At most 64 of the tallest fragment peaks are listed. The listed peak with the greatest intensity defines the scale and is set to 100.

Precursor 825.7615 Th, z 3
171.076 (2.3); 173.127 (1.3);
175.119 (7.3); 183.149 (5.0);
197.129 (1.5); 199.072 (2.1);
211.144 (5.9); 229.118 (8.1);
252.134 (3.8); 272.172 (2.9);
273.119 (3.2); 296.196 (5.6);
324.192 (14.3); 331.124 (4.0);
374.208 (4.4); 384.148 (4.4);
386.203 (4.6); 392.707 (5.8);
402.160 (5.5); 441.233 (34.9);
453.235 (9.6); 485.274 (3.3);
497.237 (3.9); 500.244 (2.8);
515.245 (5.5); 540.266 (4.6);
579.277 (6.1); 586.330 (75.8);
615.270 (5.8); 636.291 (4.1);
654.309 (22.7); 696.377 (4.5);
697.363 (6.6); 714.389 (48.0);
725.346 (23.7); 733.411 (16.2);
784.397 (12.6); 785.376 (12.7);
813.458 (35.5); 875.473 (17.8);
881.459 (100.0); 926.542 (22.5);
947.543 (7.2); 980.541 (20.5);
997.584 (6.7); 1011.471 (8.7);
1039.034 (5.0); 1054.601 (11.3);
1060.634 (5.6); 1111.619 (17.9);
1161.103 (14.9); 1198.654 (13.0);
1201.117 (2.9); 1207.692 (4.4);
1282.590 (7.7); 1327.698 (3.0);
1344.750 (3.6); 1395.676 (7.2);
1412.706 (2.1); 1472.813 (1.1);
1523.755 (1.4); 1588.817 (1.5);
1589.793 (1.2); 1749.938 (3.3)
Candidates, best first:
- GPPFSDLASMQHFITLPHVQPR | 0.99
PTMs: none
Elemental formula: C113H171N31O30S
Precursor mass error: +4.0 ppm
Matched intensity: 26%
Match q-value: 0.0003
Order not shown by the fragments: G1-P2, S5-L7, S9-M10, T15-L16, P17-Q20
Identified fragments:
y1	175.119
b3	252.134
y2	272.172
y6	733.411
b8	785.376
y15 2+	881.459
y8	947.543
y18 2+	1039.034
y9	1060.634
y20 2+	1161.103
y21-NH3 2+	1201.117
y10	1207.692
y11	1344.750
y12	1472.813

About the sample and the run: Species of origin: Mus musculus. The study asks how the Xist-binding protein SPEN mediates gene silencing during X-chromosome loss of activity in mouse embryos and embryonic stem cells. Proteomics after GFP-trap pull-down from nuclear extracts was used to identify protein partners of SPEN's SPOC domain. The sample: material: nuclear extract; extract: GFP-trap immunoprecipitate. The enzyme used for digestion was trypsin. Acquisition details: instrument Q Exactive HF-X, fragmentation HCD.